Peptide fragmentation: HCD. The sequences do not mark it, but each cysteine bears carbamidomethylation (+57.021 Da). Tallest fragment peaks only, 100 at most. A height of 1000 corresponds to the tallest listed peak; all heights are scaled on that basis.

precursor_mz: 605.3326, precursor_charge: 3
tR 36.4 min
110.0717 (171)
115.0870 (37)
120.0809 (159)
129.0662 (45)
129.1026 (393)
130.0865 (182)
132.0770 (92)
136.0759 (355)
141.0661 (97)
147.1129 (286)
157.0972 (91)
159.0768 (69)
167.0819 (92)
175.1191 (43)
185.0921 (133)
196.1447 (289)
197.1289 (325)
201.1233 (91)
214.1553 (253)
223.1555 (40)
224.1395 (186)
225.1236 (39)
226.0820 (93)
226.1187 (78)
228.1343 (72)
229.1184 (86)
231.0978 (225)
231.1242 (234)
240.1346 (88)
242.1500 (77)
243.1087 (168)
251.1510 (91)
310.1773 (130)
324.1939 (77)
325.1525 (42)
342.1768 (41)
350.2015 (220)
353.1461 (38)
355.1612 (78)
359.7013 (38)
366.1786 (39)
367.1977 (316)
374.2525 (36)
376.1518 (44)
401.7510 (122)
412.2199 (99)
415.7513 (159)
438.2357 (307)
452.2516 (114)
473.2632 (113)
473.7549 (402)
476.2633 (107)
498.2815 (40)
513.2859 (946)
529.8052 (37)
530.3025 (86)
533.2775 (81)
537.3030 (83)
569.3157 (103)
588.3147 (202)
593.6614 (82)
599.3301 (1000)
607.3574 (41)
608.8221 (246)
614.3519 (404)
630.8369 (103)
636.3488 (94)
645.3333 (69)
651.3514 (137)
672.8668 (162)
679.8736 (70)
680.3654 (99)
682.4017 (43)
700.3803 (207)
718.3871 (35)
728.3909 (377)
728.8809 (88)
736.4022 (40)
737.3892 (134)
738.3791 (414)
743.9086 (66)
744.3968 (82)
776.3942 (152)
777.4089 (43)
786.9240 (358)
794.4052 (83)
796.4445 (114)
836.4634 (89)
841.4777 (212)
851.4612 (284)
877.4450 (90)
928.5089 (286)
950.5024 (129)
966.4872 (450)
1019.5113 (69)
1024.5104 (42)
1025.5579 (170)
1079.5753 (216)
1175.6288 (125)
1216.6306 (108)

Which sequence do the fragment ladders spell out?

The precursor ion (m/z 605.3326, charge 3+) has a neutral mass of 1812.976 Da.

y-ion ladder, read starting at the C-terminus, from H2O plus a proton (19.018):
y1 147.1129: +128.0951 = K
y2 310.1773: +163.0644 = Y
y3 367.1977: +57.0204 = G
y4 438.2357: +71.0380 = A
y5 537.3030: +99.0673 = V
y6 651.3514: +114.0484 = N
y7 738.3791: +87.0277 = S
y8 851.4612: +113.0821 = L/I
y9 966.4872: +115.0260 = D
y10 1079.5753: +113.0881 = L/I
y11 1216.6306: +137.0553 = H
From the last y ion up to MH+: 597.35 = residues left unassigned

Sequence with mass gaps: [gap 597.35]HLDLSNVAGYK. L stands for leucine or isoleucine, which have the same mass.

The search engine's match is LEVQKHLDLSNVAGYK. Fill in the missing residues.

Gap 597.35 -> LEVQK (597.349)
Calculated mass 1812.973 Da; observed 1812.976 Da.

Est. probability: 98%
Fragment matches:
110.0717	imm(H)
129.0662	int AG
129.1026	y1-H2O
130.0865	y1-NH3
136.0759	imm(Y)
147.1129	y1
201.1233	int LS
223.1555	int HL-CO
225.1236	b2-H2O
228.1343	int VQ
229.1184	int EV
251.1510	int HL
310.1773	y2
324.1939	b3-H2O
342.1768	int NVAG
359.7013	b6-NH3²⁺
366.1786	int HLD
367.1977	y3
415.7513	b7-H2O²⁺
438.2357	y4
452.2516	b4-H2O
473.2632	b8-H2O²⁺
473.7549	b8-NH3²⁺
529.8052	b9-H2O²⁺
537.3030	y5
599.3301	parent-H2O³⁺
608.8221	y11²⁺
630.8369	b11-NH3²⁺
651.3514	y6
672.8668	y12²⁺
679.8736	b12-H2O²⁺
680.3654	b12-NH3²⁺
718.3871	b6-NH3
728.3909	y13-NH3²⁺
738.3791	y7
743.9086	b14-H2O²⁺
744.3968	b14-NH3²⁺
851.4612	y8
966.4872	y9
1079.5753	y10
1216.6306	y11
Likely also present: ADPSLNPEQLK (2+, m/z 606.32): y5 614.3519, y7 841.4777, y8 928.5089, y9 1025.5579